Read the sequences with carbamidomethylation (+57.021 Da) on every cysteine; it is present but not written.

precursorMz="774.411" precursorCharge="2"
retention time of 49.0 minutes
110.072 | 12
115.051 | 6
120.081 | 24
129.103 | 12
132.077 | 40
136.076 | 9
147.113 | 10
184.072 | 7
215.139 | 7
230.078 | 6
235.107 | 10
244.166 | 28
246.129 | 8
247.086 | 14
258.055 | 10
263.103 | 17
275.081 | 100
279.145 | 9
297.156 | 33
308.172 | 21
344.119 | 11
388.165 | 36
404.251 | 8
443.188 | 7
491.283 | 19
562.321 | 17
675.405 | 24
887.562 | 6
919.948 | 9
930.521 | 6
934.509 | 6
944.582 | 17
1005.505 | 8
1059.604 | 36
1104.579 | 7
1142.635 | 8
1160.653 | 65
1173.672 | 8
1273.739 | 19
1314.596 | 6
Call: NCITN(+0.98)GLVLASTGVK
ID confidence: 99%
Mods: deamidation on N5
Theoretical neutral mass: 1546.8025 Da
Explained intensity: 58%
Bond coverage: 10 of 14
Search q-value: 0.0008
Observed mass: 1546.807 Da
Residues whose order the peaks leave open: N1-C2, L7-V8, T12-V14
Assignments: y1-H2O 129.103, y1 147.113, internal IT 215.139, a2 247.086, b2-NH3 258.055, b2 275.081, b3 388.165, y4 404.251, y5 491.283, y6 562.321, y7 675.405, y9 887.562, y10 944.582, y11 1059.604, y12-H2O 1142.635, y12 1160.653, y13 1273.739

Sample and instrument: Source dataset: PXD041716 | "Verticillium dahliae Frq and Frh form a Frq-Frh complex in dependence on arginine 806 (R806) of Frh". The sample is from Verticillium dahliae JR2. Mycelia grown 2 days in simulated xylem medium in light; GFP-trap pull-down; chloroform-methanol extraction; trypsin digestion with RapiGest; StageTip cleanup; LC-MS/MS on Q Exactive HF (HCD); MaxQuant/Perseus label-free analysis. The sample: strain: JR2; material: mycelium; medium: simulated xylem medium (liquid); time: 2 days. Peptides were produced with trypsin as the protease. The fragmentation method was HCD, and the measurements were made on Q Exactive HF.